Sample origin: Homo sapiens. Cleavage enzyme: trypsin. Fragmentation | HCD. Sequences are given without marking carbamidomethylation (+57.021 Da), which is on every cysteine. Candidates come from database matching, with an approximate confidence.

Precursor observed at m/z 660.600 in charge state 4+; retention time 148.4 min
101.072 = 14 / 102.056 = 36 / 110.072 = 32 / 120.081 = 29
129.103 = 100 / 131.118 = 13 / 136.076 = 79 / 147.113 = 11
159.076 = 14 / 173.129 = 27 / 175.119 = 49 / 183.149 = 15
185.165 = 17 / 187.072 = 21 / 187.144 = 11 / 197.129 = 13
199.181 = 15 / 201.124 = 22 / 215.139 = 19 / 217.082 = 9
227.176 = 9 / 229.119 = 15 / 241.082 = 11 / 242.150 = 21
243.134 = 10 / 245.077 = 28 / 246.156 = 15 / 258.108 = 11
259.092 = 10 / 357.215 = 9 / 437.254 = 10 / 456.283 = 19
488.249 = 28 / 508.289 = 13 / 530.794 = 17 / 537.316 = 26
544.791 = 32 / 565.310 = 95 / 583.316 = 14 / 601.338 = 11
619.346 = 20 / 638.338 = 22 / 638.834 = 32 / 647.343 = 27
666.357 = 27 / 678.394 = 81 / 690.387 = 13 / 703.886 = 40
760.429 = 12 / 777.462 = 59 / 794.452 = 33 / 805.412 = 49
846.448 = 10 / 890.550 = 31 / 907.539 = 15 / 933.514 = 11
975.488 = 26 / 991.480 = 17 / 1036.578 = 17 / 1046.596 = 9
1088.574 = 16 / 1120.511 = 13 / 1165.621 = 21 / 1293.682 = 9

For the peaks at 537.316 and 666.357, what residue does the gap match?
Gap of 129.041 observed, consistent with residue mass 129.043 for glutamate (E).

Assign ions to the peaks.
101.072: Q immonium, 102.056: E immonium, 136.076: Y immonium, 175.119: y1, 246.156: y2, 258.108: int ADA, 357.215: b3, 456.283: b4, 537.316: y4, 583.316: y9^2, 601.338: b5-18, 619.346: b5, 638.338: y10-18^2, 638.834: y10-17^2, 647.343: y10^2, 666.357: y5, 690.387: b6, 703.886: y11^2, 760.429: y12^2, 794.452: y6, 805.412: b7, 907.539: y7, 975.488: y16^2, 991.480: b9, 1036.578: y8, 1120.511: b10, 1165.621: y9, 1293.682: y10

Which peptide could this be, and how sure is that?
KVEVYADADEILQEEIKEYKAR (fairly confident, 90%)
Probably mixed in: KRYPTAEEILVLGGYLR (3+, m/z 660.04): 508.289: y4, 565.310: y5, 678.394: y6, 777.462: y7, 846.448: b7, 890.550: y8, 1088.574: b9